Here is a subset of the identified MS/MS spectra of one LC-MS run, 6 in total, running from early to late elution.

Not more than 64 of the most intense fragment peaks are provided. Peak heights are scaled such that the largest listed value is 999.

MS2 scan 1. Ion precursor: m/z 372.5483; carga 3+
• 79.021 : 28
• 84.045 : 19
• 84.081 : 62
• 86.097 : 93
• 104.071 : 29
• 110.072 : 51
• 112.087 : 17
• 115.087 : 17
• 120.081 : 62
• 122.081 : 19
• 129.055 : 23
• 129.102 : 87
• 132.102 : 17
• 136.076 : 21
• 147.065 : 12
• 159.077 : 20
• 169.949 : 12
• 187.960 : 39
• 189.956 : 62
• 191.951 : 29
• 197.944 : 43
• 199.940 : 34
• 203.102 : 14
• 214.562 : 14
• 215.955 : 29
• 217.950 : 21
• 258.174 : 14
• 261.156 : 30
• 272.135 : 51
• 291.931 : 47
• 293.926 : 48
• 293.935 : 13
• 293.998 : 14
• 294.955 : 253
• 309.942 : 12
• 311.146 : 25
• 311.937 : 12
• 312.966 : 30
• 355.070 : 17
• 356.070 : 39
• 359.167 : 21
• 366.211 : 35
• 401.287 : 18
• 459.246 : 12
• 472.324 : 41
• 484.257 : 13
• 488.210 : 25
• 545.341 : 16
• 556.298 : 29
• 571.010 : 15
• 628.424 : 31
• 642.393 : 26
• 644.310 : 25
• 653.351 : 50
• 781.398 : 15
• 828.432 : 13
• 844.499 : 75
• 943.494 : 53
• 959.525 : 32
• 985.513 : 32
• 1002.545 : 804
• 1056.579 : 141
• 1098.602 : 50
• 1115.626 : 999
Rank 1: RDSERALRL
ID confidence: 0.90
Peak identities: [(84.045, "imm E-H2O"), (86.097, "imm L/I"), (112.087, "imm R-NH3"), (132.102, "y1"), (272.135, "b2"), (359.167, "b3"), (401.287, "y3"), (472.324, "y4"), (484.257, "b8-NH3++"), (488.210, "b4"), (628.424, "y5"), (644.310, "b5"), (828.432, "b7"), (844.499, "y7"), (959.525, "y8"), (1115.626, "prec")]

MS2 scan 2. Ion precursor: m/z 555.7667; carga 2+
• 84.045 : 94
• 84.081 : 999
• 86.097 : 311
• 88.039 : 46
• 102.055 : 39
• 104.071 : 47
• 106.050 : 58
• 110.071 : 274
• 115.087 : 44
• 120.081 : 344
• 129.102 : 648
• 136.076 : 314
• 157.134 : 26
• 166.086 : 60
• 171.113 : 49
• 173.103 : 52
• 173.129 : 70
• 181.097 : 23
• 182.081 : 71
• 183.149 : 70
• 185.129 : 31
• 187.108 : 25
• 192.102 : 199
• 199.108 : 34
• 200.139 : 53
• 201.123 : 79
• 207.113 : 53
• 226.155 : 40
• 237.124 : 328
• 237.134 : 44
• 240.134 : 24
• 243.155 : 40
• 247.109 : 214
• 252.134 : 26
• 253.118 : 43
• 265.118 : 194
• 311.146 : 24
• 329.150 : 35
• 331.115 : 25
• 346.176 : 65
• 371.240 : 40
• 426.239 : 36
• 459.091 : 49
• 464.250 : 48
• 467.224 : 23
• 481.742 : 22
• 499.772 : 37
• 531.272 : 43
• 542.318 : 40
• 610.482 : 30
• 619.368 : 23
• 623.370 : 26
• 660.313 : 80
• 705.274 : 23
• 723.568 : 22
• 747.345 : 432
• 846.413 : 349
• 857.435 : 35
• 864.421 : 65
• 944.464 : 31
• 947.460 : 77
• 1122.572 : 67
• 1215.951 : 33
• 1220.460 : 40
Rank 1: YTVSERQPM
ID confidence: 0.99
Peak identities: [(84.045, "imm E-H2O"), (102.055, "imm E"), (136.076, "imm Y"), (237.124, "a2"), (247.109, "y2"), (265.118, "b2"), (346.176, "b3-H2O"), (531.272, "y4"), (660.313, "y5"), (747.345, "y6"), (846.413, "y7"), (864.421, "b7"), (947.460, "y8")]

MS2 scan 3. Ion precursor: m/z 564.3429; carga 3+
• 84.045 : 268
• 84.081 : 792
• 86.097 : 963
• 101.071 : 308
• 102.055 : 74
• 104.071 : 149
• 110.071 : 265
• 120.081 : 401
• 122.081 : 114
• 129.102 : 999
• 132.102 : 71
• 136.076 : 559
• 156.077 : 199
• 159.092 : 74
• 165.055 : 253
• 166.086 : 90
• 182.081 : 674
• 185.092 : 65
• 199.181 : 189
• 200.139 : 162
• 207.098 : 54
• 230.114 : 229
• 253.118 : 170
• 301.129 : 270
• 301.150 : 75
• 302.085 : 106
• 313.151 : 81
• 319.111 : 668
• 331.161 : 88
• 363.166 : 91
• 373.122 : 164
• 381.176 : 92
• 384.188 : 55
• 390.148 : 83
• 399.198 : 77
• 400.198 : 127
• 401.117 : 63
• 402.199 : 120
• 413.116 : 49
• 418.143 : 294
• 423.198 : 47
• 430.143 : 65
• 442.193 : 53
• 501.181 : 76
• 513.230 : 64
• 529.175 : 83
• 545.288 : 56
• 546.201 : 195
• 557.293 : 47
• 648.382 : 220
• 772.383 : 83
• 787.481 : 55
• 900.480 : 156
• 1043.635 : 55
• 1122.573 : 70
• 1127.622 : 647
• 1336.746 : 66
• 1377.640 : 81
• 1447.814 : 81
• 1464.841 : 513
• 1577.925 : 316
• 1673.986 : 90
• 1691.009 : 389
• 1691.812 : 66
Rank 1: IIKRFEQKGFRLVG
ID confidence: 0.90
Peak identities: [(84.045, "imm E-H2O"), (84.081, "imm K-NH3"), (86.097, "imm L/I"), (101.071, "imm Q"), (102.055, "imm E"), (120.081, "imm F"), (199.181, "a2"), (648.382, "y6"), (787.481, "b6"), (1043.635, "b8"), (1336.746, "y11"), (1447.814, "y12-NH3"), (1464.841, "y12"), (1577.925, "y13"), (1691.009, "prec")]

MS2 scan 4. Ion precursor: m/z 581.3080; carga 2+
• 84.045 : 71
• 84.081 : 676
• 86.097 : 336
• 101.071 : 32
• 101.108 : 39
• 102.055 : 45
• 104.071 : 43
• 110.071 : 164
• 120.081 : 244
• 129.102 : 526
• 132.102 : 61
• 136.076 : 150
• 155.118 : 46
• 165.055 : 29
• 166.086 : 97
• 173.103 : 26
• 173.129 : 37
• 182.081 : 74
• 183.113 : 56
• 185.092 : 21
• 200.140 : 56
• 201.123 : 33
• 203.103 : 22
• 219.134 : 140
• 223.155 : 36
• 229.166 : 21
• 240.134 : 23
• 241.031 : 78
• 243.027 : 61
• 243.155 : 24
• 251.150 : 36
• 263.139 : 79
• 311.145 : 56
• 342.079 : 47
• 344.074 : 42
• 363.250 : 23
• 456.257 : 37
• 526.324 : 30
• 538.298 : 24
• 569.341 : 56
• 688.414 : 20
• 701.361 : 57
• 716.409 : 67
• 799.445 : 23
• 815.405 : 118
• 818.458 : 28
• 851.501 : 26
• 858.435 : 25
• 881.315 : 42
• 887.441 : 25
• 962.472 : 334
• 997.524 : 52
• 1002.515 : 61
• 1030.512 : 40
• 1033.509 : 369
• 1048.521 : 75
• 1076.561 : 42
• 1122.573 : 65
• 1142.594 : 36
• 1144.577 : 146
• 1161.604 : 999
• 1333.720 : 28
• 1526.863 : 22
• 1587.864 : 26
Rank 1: KAFNYRSYL
ID confidence: 0.98
Peak identities: [(84.081, "imm K-NH3"), (86.097, "imm L/I"), (101.108, "a1"), (120.081, "imm F"), (132.102, "y1"), (136.076, "imm Y"), (183.113, "b2-NH3"), (200.140, "b2"), (538.298, "y4"), (701.361, "y5"), (815.405, "y6"), (962.472, "y7"), (1002.515, "a8"), (1030.512, "b8"), (1033.509, "y8"), (1161.604, "prec")]

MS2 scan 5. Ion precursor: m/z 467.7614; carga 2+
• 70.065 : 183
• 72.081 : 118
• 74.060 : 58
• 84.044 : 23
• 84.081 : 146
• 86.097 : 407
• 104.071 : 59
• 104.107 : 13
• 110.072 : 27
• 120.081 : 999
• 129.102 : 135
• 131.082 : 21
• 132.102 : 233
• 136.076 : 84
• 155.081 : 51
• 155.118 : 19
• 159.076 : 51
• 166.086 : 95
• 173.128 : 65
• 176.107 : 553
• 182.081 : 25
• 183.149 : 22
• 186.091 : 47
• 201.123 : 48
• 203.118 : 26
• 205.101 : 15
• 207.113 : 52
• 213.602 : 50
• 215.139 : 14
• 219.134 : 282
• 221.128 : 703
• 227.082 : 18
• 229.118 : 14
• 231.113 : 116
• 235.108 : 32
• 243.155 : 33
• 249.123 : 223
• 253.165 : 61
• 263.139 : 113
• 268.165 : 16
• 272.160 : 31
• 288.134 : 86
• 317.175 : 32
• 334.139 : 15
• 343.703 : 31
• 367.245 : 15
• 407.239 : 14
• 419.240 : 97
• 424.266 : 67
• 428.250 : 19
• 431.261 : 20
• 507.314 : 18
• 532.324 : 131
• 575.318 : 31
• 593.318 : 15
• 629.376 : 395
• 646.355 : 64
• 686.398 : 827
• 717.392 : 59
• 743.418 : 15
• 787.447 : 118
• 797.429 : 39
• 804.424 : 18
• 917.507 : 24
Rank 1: FTGPLRPF
ID confidence: 0.99
Peak identities: [(70.065, "imm P"), (74.060, "imm T"), (86.097, "imm L/I"), (120.081, "imm F"), (131.082, "internal TG-CO"), (155.081, "internal GP"), (159.076, "internal TG"), (166.086, "y1"), (221.128, "a2"), (231.113, "b2-H2O"), (249.123, "b2"), (263.139, "y2"), (268.165, "internal GPL"), (288.134, "b3-H2O"), (343.703, "y6++"), (367.245, "internal PLR"), (419.240, "y3"), (424.266, "internal GPLR"), (532.324, "y4"), (629.376, "y5"), (686.398, "y6"), (787.447, "y7")]
Likely interfering peptide: KAIDFAASL/2 at m/z 468.26, with y1 132.102, y2 219.134, b4 428.250, b5 575.318, b6 646.355, b7 717.392, b8 804.424

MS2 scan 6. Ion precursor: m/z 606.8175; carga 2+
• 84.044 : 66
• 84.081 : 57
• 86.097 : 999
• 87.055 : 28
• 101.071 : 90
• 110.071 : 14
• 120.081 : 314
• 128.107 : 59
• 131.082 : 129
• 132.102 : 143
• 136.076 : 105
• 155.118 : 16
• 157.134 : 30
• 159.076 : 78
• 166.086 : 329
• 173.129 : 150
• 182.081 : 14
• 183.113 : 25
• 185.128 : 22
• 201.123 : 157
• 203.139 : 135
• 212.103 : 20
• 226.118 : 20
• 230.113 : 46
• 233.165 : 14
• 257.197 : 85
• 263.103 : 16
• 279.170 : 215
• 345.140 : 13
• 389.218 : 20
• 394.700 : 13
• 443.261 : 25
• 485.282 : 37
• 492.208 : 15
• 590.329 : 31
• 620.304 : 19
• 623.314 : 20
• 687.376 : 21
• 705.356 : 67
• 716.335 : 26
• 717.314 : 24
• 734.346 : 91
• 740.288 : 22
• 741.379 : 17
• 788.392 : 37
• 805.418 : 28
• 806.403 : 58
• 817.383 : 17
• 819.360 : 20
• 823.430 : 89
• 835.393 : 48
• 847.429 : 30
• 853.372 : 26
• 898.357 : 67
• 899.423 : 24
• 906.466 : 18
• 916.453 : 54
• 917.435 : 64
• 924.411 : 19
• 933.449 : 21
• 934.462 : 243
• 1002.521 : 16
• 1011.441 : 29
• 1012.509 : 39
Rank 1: VTNKFDTQLF
ID confidence: 0.99
Peak identities: [(84.044, "imm Q-NH3"), (84.081, "imm K-NH3"), (86.097, "imm L/I"), (87.055, "imm N"), (101.071, "imm Q"), (120.081, "imm F"), (166.086, "y1"), (173.129, "a2"), (183.113, "b2-H2O"), (201.123, "b2"), (212.103, "internal TQ-H2O"), (230.113, "internal TQ"), (263.103, "internal FD"), (279.170, "y2"), (345.140, "internal DTQ"), (389.218, "y3-H2O"), (394.700, "b7-H2O++"), (443.261, "b4"), (492.208, "internal FDTQ"), (590.329, "b5"), (705.356, "b6"), (788.392, "b7-H2O"), (806.403, "b7"), (906.466, "a8"), (916.453, "b8-H2O"), (917.435, "b8-NH3"), (934.462, "b8"), (1012.509, "y8")]

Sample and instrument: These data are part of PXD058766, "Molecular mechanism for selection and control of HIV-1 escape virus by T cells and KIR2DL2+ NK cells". The study covers Homo sapiens and Human immunodeficiency virus 1. The sample: strain: CD4.221-C*12:02; material: B lymphoblastoid cells; treatment: HIV-1 NL4-3 PolV472A infection; genotype: virus Pol V472A mutant; time: 3 days post infection; extract: HLA class I peptides (W6/32 immunoprecipitation); fraction: odd fraction pool. Protease: none. The instrument used was Q Exactive HF.